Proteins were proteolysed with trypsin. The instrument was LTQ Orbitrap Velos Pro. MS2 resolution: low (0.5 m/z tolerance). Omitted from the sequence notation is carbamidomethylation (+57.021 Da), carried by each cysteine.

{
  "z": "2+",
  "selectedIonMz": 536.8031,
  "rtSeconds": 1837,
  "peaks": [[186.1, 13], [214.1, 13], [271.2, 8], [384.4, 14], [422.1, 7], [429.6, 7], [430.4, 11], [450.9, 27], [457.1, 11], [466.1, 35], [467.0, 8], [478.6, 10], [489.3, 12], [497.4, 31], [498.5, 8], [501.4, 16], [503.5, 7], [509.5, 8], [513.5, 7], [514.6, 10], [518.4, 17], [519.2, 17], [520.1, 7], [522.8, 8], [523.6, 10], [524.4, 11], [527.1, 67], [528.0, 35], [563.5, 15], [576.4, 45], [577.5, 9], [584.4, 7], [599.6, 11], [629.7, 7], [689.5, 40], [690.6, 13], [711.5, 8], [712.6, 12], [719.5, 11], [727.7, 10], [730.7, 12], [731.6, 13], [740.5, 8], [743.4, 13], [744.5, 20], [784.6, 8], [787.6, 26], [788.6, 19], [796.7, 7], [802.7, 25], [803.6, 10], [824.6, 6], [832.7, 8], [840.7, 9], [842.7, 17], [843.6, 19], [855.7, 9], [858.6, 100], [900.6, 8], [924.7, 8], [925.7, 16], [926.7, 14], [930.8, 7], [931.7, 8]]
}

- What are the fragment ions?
  y5 489.3
y6 +S 576.4
y7 +I 689.5
y8 +L 802.7
y9 +Q 930.8
y9^2 466.1
b4 384.4
b5 +I 497.4
b6 +S 584.4
b8 +EA 784.6
b9 +A 855.7
b5 M+1 498.5
y6 M+1 577.5
y7 M+1 690.6
y8 M+1 803.6

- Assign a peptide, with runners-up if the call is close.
  AAQLISEAAAK
Conf.: confident, 99%